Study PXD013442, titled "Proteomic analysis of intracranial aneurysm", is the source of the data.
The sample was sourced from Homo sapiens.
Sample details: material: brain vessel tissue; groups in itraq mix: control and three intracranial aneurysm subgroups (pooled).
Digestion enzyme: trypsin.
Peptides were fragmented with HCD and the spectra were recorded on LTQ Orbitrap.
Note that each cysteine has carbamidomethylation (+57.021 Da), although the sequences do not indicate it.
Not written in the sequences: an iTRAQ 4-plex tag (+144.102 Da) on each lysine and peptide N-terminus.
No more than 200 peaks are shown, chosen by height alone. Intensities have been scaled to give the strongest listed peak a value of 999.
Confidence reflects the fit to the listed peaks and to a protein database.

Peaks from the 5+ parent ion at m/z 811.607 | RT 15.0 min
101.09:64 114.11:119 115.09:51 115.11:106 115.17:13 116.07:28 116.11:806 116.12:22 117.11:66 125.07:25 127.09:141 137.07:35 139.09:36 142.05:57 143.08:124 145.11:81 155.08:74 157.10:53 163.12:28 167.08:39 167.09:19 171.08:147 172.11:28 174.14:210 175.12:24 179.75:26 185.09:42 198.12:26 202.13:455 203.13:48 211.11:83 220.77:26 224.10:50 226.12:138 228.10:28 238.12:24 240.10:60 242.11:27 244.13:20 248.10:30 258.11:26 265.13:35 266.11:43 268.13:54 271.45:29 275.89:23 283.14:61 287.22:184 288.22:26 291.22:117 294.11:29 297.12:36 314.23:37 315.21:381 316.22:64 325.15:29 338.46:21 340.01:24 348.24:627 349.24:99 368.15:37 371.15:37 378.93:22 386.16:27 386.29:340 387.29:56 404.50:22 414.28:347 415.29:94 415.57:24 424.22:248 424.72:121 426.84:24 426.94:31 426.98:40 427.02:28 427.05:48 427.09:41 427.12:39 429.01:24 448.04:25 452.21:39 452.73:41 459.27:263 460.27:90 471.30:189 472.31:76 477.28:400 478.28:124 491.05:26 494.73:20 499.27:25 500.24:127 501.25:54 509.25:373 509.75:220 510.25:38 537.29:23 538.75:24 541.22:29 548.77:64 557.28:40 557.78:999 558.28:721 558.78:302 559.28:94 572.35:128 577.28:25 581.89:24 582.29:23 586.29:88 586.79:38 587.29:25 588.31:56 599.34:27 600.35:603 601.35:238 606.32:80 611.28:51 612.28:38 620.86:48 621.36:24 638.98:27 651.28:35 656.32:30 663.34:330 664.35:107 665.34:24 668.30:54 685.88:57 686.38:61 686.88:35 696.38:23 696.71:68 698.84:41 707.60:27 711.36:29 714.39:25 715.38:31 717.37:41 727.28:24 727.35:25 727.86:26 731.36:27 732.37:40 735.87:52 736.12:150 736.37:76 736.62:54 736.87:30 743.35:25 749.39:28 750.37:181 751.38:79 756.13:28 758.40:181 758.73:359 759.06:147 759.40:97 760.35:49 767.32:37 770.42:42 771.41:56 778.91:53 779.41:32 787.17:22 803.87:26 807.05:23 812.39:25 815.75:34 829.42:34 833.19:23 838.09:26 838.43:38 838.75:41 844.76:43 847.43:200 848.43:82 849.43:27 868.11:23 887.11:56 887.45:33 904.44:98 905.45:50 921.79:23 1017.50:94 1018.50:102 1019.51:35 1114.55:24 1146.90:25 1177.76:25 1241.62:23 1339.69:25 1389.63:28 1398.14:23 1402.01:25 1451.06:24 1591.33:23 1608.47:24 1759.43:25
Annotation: reporter at 114.11 | reporter at 115.11 | reporter at 116.11 | reporter at 116.12 | reporter at 117.11 | internal-GP-28 at 127.09 | internal-P(+15.99)G-28 at 143.08 | whole tag at 145.11 | internal-GP at 155.08 | internal-VG at 157.10 | internal-P(+15.99)G at 171.08 | a1 at 174.14 | internal-P(+15.99)A at 185.09 | internal-PQ-28 at 198.12 | b1 at 202.13 | b1 iso1 at 203.13 | internal-PP(+15.99) at 211.11 | internal-PQ at 226.12 | internal-P(+15.99)GS-18 at 240.10 | internal-GP(+15.99)A at 242.11 | internal-P(+15.99)GS at 258.11 | internal-GPP(+15.99) at 268.13 | internal-GPQ at 283.14 | a2 at 287.22 | a2 iso1 at 288.22 | y1 at 291.22 | b2 at 315.21 | b2 iso1 at 316.22 | internal-GPP(+15.99)G at 325.15 | y2 at 348.24 | y2 iso1 at 349.24 | internal-PSGE at 371.15 | internal-P(+15.99)GSAG at 386.16 | a3 at 386.29 | a3 iso1 at 387.29 | b3 at 414.28 | b3 iso1 at 415.29 | y7^2 at 424.22 | y7^2 iso1 at 424.72 | internal-PP(+15.99)GPS at 452.21 | y8^2 at 452.73 | y3-18 at 459.27 | y3-18 iso1 at 460.27 | b4 at 471.30 | b4 iso1 at 472.31 | y3 at 477.28 | y3 iso1 at 478.28 | y9-18^2 at 500.24 | y9^2 at 509.25 | y9^2 iso1 at 509.75 | y9^2 iso2 at 510.25 | y10-18^2 at 548.77 | y10^2 at 557.78 | y10^2 iso1 at 558.28 | y10^2 iso2 at 558.78 | y10^2 iso3 at 559.28 | a5 at 572.35 | y11-18^2 at 577.28 | y11^2 at 586.29 | y11^2 iso1 at 586.79 | y11^2 iso2 at 587.29 | y4-18 at 588.31 | b5 at 600.35 | b5 iso1 at 601.35 | y4 at 606.32 | y5 at 663.34 | y5 iso1 at 664.35 | b12^2 at 685.88 | b12^2 iso1 at 686.38 | b12^2 iso2 at 686.88 | b18^3 at 696.38 | y13^2 at 698.84 | b13^2 at 714.39 | b19^3 at 715.38 | y14^2 at 727.35 | y14^2 iso1 at 727.86 | y6-18 at 732.37 | y6 at 750.37 | y6 iso1 at 751.38 | b20^3 at 758.40 | b20^3 iso1 at 758.73 | b20^3 iso2 at 759.06 | b20^3 iso3 at 759.40 | b7 at 770.42 | b14^2 at 778.91 | b14^2 iso1 at 779.41 | y7-18 at 829.42 | y7 at 847.43 | y7 iso1 at 848.43 | y7 iso2 at 849.43 | y8 at 904.44 | y8 iso1 at 905.45 | y9 at 1017.50 | y9 iso1 at 1018.50 | y9 iso2 at 1019.51 | y10 at 1114.55
Shortlist:
1. GLVGEP(+15.99)GP(+15.99)AGSKGESGNKGEP(+15.99)GSAGPQGPP(+15.99)GPSGEEGK	70%